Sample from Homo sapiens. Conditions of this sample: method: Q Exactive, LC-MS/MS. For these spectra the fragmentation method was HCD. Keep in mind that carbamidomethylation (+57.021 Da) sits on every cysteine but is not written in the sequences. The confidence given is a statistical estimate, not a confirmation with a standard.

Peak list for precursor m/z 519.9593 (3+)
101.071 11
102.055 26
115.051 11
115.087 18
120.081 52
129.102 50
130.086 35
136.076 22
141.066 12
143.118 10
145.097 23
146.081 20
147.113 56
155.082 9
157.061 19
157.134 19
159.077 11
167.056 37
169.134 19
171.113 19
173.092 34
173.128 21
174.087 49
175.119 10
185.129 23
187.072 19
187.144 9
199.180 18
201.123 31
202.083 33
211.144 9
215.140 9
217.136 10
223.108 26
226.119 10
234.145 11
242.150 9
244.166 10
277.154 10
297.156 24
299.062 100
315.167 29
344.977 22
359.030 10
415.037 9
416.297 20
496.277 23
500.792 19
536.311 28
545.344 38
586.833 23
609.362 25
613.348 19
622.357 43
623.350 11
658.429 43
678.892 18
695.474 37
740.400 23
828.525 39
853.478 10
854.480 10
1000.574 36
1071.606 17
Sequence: NSLATAGDGLIELRK 99%
Modifications: none | Theoretical neutral mass: 1556.8522 Da | Backbone bonds with an ion: 10 of 14 | Organism: Homo sapiens | Order not shown by the fragments: N1-S2, G7-D8, G9-L10, L13-R14
Ions assigned:
m/z 147.113: y1 +K
m/z 416.297: y3 +LR
m/z 545.344: y4 +E
m/z 658.429: y5 +I
m/z 828.525: y7 +GL
m/z 1000.574: y9 +GD
m/z 500.792: y9++
m/z 1071.606: y10 +A
m/z 536.311: y10++
m/z 586.833: y11++ +T
m/z 622.357: y12++ +A
m/z 678.892: y13++ +L
m/z 202.083: b2 +NS
m/z 315.167: b3 +L
m/z 129.102: y1-H2O
m/z 130.086: y1-NH3
m/z 613.348: y12-H2O++
m/z 297.156: b3-H2O
m/z 174.087: a2
m/z 102.055: Imm-E